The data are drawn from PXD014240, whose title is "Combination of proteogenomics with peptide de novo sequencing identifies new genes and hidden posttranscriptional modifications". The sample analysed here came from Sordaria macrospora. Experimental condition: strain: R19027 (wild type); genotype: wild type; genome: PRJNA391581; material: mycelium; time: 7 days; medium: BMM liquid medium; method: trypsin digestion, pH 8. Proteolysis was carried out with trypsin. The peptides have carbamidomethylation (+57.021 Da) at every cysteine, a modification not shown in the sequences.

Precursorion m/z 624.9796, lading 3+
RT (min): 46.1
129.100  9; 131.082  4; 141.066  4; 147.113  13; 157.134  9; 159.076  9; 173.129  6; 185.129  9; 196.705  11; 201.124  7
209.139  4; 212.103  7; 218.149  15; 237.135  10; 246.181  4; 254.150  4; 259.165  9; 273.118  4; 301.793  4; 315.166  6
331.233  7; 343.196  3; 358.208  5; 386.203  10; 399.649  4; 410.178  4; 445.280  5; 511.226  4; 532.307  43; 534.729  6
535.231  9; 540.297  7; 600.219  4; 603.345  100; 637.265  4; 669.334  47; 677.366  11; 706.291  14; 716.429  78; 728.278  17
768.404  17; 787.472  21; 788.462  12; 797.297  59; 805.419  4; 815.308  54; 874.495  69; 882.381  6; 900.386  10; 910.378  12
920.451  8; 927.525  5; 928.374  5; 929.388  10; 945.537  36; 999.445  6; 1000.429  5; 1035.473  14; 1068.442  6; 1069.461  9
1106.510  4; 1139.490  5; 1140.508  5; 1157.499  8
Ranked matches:
#1 NTHGTGCSLASAIASNLAK, 99%
Theoretical neutral mass: 1871.9160 Da; Precursor error: +0.5 ppm; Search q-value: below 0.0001; Species: Sordaria macrospora; Neutral mass: 1871.917 Da
Labelled peaks: 131.08: int. GT-CO | 141.07: int. GT-H2O | 147.11: y1 | 157.13: int. LA-CO | 159.08: int. GT | 185.13: int. LA | 201.12: y2-NH3 | 218.15: y2 | 273.12: int. ASN | 315.17: int. SNL | 331.23: y3 | 343.20: int. LASA | 386.20: int. IASN | 399.65: b8-NH3(2+) | 410.18: b4 | 445.28: y4 | 511.23: b5 | 532.31: y5 | 534.73: b11-H2O(2+) | 603.35: y6 | 716.43: y7 | 728.28: b7 | 787.47: y8 | 797.30: b8-H2O | 815.31: b8 | 874.50: y9 | 910.38: b9-H2O | 927.53: y10-H2O | 945.54: y10 | 1068.44: b11-H2O | 1139.49: b12-H2O | 1157.50: b12
Probably co-isolated: HVVFGEVADDQSMNVVK (3+), giving 237.14: b2 | 246.18: y2 | 669.33: b6 | 677.37: y6 | 768.40: b7 | 805.42: y7 | 920.45: y8 | 1035.47: y9 | 1106.51: y10